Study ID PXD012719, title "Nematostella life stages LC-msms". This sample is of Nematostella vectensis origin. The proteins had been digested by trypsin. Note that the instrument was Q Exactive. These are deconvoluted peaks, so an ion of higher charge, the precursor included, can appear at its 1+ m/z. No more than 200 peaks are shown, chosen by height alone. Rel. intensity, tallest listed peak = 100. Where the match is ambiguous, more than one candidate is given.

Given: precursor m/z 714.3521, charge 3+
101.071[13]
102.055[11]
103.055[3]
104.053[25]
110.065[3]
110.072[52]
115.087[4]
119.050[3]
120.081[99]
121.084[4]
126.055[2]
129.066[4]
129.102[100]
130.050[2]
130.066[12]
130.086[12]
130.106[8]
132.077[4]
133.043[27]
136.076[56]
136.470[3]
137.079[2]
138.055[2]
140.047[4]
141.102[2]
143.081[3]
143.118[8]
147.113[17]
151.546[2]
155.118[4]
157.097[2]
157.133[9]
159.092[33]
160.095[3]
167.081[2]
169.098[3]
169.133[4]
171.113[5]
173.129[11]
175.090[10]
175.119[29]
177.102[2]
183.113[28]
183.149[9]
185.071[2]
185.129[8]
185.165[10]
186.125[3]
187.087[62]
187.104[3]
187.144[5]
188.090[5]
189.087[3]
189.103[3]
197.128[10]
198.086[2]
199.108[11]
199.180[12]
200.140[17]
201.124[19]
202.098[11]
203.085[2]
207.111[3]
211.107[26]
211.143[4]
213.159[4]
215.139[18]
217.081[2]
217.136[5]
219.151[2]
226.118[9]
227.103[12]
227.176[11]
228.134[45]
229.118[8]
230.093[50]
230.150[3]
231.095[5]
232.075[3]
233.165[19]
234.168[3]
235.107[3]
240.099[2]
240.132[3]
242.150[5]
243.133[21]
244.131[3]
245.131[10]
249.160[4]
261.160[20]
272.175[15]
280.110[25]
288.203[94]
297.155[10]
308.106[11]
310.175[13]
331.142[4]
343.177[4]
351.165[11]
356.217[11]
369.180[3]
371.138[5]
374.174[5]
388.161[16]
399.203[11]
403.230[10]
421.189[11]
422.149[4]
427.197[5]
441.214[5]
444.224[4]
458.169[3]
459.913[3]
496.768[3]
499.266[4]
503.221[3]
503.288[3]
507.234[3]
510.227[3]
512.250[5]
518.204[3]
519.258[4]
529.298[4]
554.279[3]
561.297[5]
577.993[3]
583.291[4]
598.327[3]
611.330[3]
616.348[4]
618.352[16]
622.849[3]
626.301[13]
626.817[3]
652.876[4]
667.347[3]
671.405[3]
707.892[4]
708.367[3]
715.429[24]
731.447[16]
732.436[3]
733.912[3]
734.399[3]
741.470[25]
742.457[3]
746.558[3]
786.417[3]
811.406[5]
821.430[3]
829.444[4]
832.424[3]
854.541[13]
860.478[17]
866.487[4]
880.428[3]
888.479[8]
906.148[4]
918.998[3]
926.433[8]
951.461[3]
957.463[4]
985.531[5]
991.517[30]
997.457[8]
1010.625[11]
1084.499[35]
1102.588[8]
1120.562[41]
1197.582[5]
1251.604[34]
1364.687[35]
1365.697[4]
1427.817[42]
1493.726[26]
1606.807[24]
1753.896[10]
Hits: {"LNC[+57.0215]FLELMEMELSKDLR": "99%"}
Modified residues: carbamidomethylation on C3
Chemical formula: C92H153N23O29S3
Matched intensity: 36%
Backbone bonds with an ion: 14 of 16
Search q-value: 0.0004
Protein match: Ars2/serrate-like protein (NEMVEDRAFT_v1g239938, A7RQB5)
Protein positions: 226-242
Protein's organism: Nematostella vectensis
Order taken from the database: L1-N2, S13-K14
Fragment ions:
120.081 imm(F)
288.203 y2
228.134 b2
1120.562 y9
1364.687 y11
1251.604 y10
991.517 y8
175.119 y1
133.043 imm(C(cam))
1493.726 y12
211.107 b2-17
104.053 imm(M)
1606.807 y13
200.140 a2
860.478 y7
388.161 b3
731.447 y6
618.352 y5
626.301 y10^2
102.055 imm(E)
356.217 internal LEL
421.189 internal C[+57.0215]FL
1753.896 y14
403.230 y3
374.174 internal ELM
371.138 b3-17
121.084 imm(F) iso1
1365.697 y11 iso1
422.149 internal NC[+57.0215]F
957.463 y15^2
503.288 internal FLEL
518.204 b4-17